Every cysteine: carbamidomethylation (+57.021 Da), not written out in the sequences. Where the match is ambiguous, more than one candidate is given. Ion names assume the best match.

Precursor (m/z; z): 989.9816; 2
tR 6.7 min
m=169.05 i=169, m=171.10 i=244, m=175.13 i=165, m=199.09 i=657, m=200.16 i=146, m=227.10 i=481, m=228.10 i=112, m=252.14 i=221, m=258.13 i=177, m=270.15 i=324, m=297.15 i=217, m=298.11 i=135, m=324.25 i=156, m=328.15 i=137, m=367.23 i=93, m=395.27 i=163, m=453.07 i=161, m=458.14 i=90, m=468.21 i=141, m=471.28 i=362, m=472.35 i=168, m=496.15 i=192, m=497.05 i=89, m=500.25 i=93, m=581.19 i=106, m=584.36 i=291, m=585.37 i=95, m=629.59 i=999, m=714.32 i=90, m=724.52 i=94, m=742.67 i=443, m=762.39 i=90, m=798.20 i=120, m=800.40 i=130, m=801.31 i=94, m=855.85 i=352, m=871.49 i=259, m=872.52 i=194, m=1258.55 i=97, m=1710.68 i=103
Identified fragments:
175.13 y1 +R
471.28 y4 +PAK
584.36 y5 +L
800.40 y7 +SE
871.49 y8 +A
629.59 y11++ +PCE
742.67 y13++ +PE
855.85 y15++ +PE
199.09 b2 +TP
270.15 b3 +A
367.23 b4 +P
496.15 b5 +E
252.14 b3-H2O
171.10 a2
468.21 a5
585.37 y5 iso1
Shortlist:
  TPAPEPEPCEASELPAKR, 99%
Mods: only the fixed ones
Molecular formula: C84H135N23O30S
Precursor mass error: +1.0 ppm
Bonds covered: 10 of 17
Residues the ladder does not order: T1-P2, P6-E7, P8-E10, S12-E13, P15-K17

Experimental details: Proteins were proteolysed with trypsin. Acquisition instrument: Orbitrap Fusion Lumos. Fragments were measured at unit resolution, so match them within 0.5 m/z.